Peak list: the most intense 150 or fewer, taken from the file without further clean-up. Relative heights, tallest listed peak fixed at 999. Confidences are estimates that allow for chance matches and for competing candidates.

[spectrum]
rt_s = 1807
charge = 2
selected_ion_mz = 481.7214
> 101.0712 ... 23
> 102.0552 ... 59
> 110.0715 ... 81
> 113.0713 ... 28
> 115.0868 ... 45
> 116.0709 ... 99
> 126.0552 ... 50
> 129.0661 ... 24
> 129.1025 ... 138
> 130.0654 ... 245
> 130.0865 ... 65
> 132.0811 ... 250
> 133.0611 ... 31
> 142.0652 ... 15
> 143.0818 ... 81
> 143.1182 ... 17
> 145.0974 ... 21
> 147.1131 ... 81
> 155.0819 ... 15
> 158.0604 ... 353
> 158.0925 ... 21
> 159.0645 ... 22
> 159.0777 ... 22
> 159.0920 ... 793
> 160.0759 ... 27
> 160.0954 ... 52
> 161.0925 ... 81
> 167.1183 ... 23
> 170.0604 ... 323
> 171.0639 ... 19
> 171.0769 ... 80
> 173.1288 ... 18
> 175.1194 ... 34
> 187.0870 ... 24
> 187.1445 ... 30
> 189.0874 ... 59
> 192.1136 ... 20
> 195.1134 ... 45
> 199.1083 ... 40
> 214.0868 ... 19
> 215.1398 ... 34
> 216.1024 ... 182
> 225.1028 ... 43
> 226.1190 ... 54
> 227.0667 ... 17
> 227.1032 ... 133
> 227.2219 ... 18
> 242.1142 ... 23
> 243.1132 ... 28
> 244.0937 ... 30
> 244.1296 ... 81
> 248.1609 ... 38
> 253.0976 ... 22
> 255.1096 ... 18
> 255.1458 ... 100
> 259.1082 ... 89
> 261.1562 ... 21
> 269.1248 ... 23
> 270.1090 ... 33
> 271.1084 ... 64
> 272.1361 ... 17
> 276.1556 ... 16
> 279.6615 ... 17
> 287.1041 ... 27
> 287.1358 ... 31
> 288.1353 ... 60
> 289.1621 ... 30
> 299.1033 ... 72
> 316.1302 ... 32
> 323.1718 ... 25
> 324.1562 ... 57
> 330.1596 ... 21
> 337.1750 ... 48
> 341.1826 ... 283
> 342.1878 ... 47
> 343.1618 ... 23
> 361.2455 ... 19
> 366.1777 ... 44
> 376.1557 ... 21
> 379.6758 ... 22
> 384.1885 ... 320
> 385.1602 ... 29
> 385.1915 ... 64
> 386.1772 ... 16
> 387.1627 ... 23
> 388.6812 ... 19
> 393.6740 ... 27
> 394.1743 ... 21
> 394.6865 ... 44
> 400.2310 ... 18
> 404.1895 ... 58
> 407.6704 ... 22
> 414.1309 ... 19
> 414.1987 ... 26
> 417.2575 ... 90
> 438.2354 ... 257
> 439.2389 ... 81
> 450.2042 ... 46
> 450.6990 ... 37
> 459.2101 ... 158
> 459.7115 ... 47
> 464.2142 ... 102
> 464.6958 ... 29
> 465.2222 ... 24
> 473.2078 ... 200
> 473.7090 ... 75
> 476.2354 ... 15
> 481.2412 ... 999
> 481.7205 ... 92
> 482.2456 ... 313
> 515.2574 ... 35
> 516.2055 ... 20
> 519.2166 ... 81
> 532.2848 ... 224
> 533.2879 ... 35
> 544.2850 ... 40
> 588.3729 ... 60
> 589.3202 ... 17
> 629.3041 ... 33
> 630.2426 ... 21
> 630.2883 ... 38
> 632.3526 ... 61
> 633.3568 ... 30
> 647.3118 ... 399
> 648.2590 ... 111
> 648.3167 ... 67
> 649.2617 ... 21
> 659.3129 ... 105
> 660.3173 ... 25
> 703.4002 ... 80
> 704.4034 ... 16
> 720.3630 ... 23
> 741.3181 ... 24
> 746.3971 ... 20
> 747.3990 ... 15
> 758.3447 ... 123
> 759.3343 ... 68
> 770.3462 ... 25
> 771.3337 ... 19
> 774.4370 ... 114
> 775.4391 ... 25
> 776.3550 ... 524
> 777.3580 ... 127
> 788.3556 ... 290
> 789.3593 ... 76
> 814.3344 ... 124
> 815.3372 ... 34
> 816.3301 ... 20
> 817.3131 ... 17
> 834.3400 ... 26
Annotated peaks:
147.1131: y1
261.1562: y2
417.2575: y3
532.2848: y4
647.3118: y5
324.1562: y5 2+
776.3550: y6
388.6812: y6 2+
316.1302: b2
816.3301: b6
129.1025: y1-H2O
130.0865: y1-NH3
244.1296: y2-NH3
400.2310: y3-NH3
515.2574: y4-NH3
629.3041: y5-H2O
630.2883: y5-NH3
758.3447: y6-H2O
759.3343: y6-NH3
379.6758: y6-H2O 2+
288.1353: a2
473.2078: parent-NH3 2+
481.7205: parent 2+
386.1772: internal DRN
387.1627: internal DDR
516.2055: internal EDDR
102.0552: imm(E)
159.0920: imm(W)
160.0954: imm(W) M+1
473.7090: parent-NH3 2+ M+1
533.2879: y4 M+1
648.3167: y5 M+1
777.3580: y6 M+1
Candidate: WEDDRNK
Estimated confidence: very strong, 99%
Calculated monoisotopic mass: 961.4254 Da; Error: +3.0 ppm; Cleavages seen: 6 of 6; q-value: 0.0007; Precursor neutral mass: 961.428 Da; Residues the ladder does not order: none

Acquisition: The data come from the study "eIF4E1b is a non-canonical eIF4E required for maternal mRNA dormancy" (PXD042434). Species: Danio rerio. The digesting enzyme was trypsin. Precursor fragmentation: HCD.